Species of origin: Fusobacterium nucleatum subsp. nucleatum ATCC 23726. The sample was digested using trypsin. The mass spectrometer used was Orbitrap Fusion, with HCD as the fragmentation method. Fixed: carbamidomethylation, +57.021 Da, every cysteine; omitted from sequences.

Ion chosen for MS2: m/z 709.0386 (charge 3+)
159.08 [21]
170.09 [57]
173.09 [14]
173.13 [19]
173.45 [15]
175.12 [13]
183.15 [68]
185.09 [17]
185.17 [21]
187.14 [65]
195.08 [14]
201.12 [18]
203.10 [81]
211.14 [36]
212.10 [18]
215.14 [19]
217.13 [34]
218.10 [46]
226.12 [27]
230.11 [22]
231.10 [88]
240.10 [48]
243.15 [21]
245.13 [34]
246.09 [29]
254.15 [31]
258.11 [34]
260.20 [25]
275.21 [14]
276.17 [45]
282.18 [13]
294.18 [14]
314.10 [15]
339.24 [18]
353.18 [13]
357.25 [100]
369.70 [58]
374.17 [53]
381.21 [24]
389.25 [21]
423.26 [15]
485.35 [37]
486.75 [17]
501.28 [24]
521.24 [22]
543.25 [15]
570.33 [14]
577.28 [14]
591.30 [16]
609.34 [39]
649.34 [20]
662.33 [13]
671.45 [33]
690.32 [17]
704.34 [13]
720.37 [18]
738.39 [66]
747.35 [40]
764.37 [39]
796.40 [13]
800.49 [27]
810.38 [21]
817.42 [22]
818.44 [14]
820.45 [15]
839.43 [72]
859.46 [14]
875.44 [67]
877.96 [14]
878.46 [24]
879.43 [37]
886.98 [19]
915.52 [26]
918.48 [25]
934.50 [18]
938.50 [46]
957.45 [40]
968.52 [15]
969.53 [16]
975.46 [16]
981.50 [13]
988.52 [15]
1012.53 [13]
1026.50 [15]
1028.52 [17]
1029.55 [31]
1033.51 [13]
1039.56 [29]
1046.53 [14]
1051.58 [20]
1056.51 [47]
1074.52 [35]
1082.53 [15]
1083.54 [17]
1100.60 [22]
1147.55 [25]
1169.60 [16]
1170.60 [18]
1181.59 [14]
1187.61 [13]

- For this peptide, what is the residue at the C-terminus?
  K = lysine.

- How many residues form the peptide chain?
  The peptide is 18 residues long.

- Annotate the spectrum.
  275.21 is y2 +KK; 389.25 is y3 +N; 609.34 is y5 +GY; 839.43 is y7 +TE; 938.50 is y8 +V; 1051.58 is y9 +I; 820.45 is y14²⁺; 877.96 is y15²⁺ +N(deam); 934.50 is y16²⁺ +L; 258.11 is b2 +EQ; 975.46 is b8; 1074.52 is b9 +V; 1187.61 is b10 +I; 720.37 is y6-H2O; 240.10 is b2-H2O; 353.18 is b3-H2O; 810.38 is b7-H2O; 957.45 is b8-H2O; 1056.51 is b9-H2O; 1169.60 is b10-H2O; 230.11 is a2; 1046.53 is a9; 878.46 is y15²⁺+i; 1170.60 is b10-H2O+i

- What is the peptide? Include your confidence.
  EQLN(deam)GREFVIVTEGYNKK
Confidence: 99%